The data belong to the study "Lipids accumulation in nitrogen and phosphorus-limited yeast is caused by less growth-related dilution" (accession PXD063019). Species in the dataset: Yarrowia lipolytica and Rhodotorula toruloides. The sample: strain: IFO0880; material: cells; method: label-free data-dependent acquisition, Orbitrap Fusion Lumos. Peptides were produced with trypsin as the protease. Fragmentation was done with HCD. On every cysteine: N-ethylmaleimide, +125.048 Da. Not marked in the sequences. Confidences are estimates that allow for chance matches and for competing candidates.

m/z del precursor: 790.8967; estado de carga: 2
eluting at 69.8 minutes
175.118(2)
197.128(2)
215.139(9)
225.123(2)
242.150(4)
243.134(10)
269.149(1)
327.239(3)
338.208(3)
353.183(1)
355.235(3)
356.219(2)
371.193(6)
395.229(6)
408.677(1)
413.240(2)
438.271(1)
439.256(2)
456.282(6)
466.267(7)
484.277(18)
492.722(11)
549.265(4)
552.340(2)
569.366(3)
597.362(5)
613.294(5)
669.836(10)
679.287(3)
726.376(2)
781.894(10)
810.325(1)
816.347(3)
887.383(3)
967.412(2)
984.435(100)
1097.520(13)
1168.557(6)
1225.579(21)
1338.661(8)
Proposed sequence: ELLGAIPAHCFER
Estimated confidence: 0.99
Competing matches: none
Molecular formula: C71H109N19O20S
Monoisotopic mass: 1579.7817 Da
Precursor error: -1.8 ppm
Matched intensity: 94%
Bond coverage: 10 of 12
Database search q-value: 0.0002
Measured neutral mass: 1579.779 Da
Ions assigned: 175.118 is y1+, 679.287 is y4+, 816.347 is y5+, 887.383 is y6+, 984.435 is y7+, 492.722 is y7++, 1097.520 is y8+, 549.265 is y8++, 1168.557 is y9+, 1225.579 is y10+, 613.294 is y10++, 1338.661 is y11+, 669.836 is y11++, 726.376 is y12++, 243.134 is b2+, 356.219 is b3+, 413.240 is b4+, 484.277 is b5+, 597.362 is b6+, 967.412 is y7-NH3+, 225.123 is b2-H2O+, 338.208 is b3-H2O+, 395.229 is b4-H2O+, 466.267 is b5-H2O+, 215.139 is a2+, 456.282 is a5+, 569.366 is a6+, 781.894 is prec-H2O++, 242.150 is internal LGA, 355.235 is internal LLGA, 810.325 is internal PAHCFE